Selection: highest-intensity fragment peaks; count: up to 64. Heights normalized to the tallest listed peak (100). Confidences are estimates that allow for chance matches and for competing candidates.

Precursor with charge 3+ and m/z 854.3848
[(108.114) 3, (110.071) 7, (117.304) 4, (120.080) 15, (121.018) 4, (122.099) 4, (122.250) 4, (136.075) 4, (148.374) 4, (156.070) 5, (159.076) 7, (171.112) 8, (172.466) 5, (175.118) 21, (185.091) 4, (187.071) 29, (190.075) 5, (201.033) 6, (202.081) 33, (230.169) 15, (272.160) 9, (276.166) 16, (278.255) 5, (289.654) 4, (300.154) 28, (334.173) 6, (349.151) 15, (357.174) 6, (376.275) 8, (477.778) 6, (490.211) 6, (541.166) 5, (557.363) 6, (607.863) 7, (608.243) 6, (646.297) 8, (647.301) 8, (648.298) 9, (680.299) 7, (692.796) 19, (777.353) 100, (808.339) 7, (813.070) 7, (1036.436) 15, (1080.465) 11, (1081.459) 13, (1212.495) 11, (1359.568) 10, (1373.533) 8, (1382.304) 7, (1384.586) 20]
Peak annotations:
| m/z | ion |
|---|---|
| 110.07 | imm. H |
| 120.08 | imm. F |
| 159.08 | a2 |
| 171.11 | internal LG |
| 175.12 | y1 |
| 187.07 | b2 |
| 272.16 | a3 |
| 276.17 | y2 |
| 300.15 | b3 |
| 490.21 | y9^2 |
| 608.24 | internal PNHGSD |
| 680.30 | y6 |
| 692.80 | y13^2 |
| 777.35 | b7 |
| 1036.44 | y10 |
| 1384.59 | y13 |
Matches:
1. GELLGC[+57.0215]FGLTEPNHGSDPGSMETR: 90%
Chemical formula: C106H165N31O39S2; Monoisotopic mass: 2560.1322 Da; Intensity explained: 54%; Bonds covered: 9 of 23; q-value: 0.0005; Source protein: Glutaryl-CoA dehydrogenase, mitochondrial (GCDH, A0ABI8ARR6); Protein positions: 171-194; Protein's organism: Felis catus; Order taken from the database: G1-E2, L4-F7, G8-E11, P12-H14, S16-P18, G19-E22

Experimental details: Organism(s): Felis catus. The proteins underwent trypsin digestion. Run on Orbitrap Fusion Lumos.